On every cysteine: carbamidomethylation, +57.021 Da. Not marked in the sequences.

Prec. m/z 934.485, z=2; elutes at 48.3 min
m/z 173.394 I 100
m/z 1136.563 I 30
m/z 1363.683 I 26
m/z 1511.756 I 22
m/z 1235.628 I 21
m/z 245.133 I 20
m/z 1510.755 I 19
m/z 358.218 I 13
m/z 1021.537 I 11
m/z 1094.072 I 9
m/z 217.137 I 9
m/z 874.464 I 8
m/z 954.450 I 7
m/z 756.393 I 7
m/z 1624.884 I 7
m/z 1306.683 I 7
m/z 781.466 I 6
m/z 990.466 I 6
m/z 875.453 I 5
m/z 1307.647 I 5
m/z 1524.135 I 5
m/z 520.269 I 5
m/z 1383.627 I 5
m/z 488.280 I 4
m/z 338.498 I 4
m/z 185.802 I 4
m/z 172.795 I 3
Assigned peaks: 217.14: a(2) | 245.13: b(2) | 358.22: b(3) | 488.28: y(5) | 874.46: y(9) | 1021.54: y(10) | 1136.56: y(11) | 1235.63: y(12) | 1306.68: y(13) | 1363.68: y(14) | 1510.76: y(15) | 1511.76: y(15) M+1
First choice: MLIFGAVDFSDALAQAAK (very high)
Mods: none | Chemical formula: C85H134N20O25S | Monoisotopic mass: 1866.9550 Da | Organism: Ferrimicrobium acidiphilum

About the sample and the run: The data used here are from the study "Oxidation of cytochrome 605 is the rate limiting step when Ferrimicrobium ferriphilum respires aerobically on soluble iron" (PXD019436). Species sampled: Ferrimicrobium acidiphilum DSM 19497. Sample details: run type: fraction series; strain: DSM 19497; material: cells; fraction: basic reverse phase fraction 05. enzyme=trypsin. Acquired on Orbitrap Fusion with HCD.